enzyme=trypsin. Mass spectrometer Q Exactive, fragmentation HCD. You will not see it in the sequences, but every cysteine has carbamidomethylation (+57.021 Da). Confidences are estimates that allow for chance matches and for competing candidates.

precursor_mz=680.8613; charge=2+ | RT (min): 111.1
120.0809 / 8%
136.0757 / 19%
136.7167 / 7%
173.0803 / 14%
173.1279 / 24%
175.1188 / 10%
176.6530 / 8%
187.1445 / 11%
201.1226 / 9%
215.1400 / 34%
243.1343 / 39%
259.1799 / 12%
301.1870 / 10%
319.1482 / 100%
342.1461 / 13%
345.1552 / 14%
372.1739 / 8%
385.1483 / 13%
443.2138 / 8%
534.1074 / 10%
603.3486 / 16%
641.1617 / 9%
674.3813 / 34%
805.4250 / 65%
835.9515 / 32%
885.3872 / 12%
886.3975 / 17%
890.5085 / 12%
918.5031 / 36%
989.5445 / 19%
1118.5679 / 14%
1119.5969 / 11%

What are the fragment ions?
y7 (805.4250), b2 (243.1343), y8 (918.5031), y6 (674.3813), a2 (215.1400), internal LS-CO (173.1279), y9 (989.5445), y5 (603.3486), y1 (175.1188), internal LS (201.1226), b3 (372.1739), b4 (443.2138)

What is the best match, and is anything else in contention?
LEEALMADILSR (confidence 99%)